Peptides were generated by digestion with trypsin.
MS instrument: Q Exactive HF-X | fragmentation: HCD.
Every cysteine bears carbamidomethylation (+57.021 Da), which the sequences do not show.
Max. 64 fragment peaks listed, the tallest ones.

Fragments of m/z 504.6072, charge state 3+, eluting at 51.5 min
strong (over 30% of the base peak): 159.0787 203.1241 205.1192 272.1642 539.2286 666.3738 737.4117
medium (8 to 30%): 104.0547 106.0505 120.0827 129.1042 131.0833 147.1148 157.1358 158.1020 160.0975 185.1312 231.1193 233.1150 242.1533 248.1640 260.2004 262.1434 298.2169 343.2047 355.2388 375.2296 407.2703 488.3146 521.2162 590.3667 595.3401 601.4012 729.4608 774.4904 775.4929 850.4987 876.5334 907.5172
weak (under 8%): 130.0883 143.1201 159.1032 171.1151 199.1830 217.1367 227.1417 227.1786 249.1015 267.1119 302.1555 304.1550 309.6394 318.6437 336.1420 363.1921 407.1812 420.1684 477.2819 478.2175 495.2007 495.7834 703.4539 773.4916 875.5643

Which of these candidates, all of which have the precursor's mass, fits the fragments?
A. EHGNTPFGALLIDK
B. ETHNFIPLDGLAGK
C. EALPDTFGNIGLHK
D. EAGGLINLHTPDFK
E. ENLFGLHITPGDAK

Select A (EHGNTPFGALLIDK). Matched fragment ions of the b and y series: 10 for A, 1 for B, 1 for C, 2 for D and 1 for E.

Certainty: 99%
Identified fragments: {"immonium F": 120.0827, "y(1)-H2O": 129.1042, "y(1)-NH3": 130.0883, "y(1)": 147.1148, "GAL internal": 242.1533, "b(2)-H2O": 249.1015, "y(2)": 262.1434, "b(2)": 267.1119, "ALL internal": 298.2169, "PFG internal": 302.1555, "b(6)-H2O^2": 309.6394, "b(6)^2": 318.6437, "GALL internal": 355.2388, "y(3)": 375.2296, "b(4)-H2O": 420.1684, "y(4)": 488.3146, "b(5)-H2O": 521.2162, "b(5)": 539.2286, "y(5)": 601.4012, "y(7)": 729.4608, "y(8)": 876.5334}
Probably mixed in: TGLAAGMFLK [z=2] - b(2) 159.0787, y(2) 260.2004, b(3) 272.1642, b(4) 343.2047, y(3) 407.2703, y(5) 595.3401, y(6) 666.3738, y(7) 737.4117, y(8) 850.4987, y(9) 907.5172